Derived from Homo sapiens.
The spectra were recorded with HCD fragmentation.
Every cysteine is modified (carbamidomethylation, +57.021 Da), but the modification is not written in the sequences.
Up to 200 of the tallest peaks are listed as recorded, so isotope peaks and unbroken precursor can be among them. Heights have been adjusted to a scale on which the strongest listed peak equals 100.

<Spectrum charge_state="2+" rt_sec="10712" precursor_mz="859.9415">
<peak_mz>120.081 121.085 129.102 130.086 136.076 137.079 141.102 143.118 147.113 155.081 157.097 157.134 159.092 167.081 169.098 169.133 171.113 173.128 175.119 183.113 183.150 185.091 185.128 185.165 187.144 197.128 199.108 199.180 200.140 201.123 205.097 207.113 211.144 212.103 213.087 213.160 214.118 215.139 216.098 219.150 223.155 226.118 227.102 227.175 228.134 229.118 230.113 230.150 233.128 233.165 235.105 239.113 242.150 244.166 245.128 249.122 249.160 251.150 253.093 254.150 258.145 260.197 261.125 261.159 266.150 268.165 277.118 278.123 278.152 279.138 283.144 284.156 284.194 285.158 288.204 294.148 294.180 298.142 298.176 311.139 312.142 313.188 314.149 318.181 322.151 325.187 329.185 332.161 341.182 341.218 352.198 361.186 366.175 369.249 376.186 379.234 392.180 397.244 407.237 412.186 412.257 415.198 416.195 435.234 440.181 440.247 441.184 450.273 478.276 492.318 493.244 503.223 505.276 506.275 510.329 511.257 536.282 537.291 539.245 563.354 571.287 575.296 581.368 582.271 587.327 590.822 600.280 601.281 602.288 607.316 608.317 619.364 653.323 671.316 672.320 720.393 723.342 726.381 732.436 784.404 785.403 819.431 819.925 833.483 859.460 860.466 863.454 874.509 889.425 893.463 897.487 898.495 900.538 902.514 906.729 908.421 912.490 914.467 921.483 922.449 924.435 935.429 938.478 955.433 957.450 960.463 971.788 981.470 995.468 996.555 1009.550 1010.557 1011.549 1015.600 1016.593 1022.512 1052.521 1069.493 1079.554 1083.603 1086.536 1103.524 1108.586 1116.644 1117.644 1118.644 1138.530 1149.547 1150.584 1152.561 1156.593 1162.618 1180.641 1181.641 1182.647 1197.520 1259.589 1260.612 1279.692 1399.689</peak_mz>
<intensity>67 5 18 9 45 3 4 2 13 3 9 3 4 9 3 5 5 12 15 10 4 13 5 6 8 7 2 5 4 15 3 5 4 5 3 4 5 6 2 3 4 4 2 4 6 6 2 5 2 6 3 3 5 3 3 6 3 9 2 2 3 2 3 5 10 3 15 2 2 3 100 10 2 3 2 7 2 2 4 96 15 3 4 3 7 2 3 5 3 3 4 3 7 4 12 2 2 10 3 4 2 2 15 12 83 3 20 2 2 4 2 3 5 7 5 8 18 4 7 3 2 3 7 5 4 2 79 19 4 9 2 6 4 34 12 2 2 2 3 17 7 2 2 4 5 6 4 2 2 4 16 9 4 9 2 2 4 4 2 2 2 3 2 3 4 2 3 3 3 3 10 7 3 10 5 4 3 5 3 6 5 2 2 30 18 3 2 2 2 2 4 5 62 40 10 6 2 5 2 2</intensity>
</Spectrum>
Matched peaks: 279.14 = y2 | 416.20 = y3 | 503.22 = y4 | 600.28 = y5 | 671.32 = y6 | 784.40 = y7 | 897.49 = y8 | 996.56 = y9 | 1180.64 = y11 | 590.82 = y11++ | 311.14 = b2 | 440.18 = b3 | 539.25 = b4 | 723.34 = b6 | 215.14 = y2-CH4SO | 261.13 = y2-H2O | 352.20 = y3-CH4SO | 536.28 = y5-CH4SO | 582.27 = y5-H2O | 607.32 = y6-CH4SO | 833.48 = y8-CH4SO | 440.25 = y8-H2O++ | 1116.64 = y11-CH4SO | 1162.62 = y11-H2O | 283.14 = a2 | 412.19 = a3 | 511.26 = a4 | 141.10 = int AP-CO | 157.10 = int PS-CO | 157.13 = int LA-CO | 167.08 = int PS-H2O | 169.10 = int AP | 169.13 = int VP-CO | 185.09 = int PS | 185.13 = int LA | 185.17 = int VL-CO | 197.13 = int VP | 199.18 = int LL-CO | 201.12 = int EV-CO | 213.16 = int VL | 223.16 = int HL-CO | 227.18 = int LL | 229.12 = int EV | 249.12 = int FE-CO | 251.15 = int HL | 277.12 = int FE | 322.15 = int PSH | 376.19 = int FEV | 397.24 = int PSVL | 435.23 = int PSHL | 510.33 = int PSVLL | 581.37 = int PSVLLA | 120.08 = immonium F | 136.08 = immonium Y | 121.09 = immonium F isotope | 137.08 = immonium Y isotope | 278.12 = int FE isotope | 312.14 = b2 isotope | 441.18 = b3 isotope | 601.28 = y5 isotope | 602.29 = y5 2nd isotope | 608.32 = y6-CH4SO isotope | 672.32 = y6 isotope | 785.40 = y7 isotope | 898.50 = y8 isotope | 1117.64 = y11-CH4SO isotope | 1118.64 = y11-CH4SO 2nd isotope | 1181.64 = y11 isotope | 1182.65 = y11 2nd isotope
Peptide: YFEVPSVLLAPSHLM[+15.9949] (0.99)
Chemical formula: C81H123N17O22S; Calculated mass: 1717.8749 Da; Error: -3.8 ppm; Share of listed intensity explained: 68%; Backbone bonds with an ion: 11 of 14; Source protein: Actin-related protein 10 (ACTR10, Q9NZ32); Residues: 112-126; Neutral mass: 1717.868 Da; Order taken from the database: Y1-F2, P5-S6, L14-M15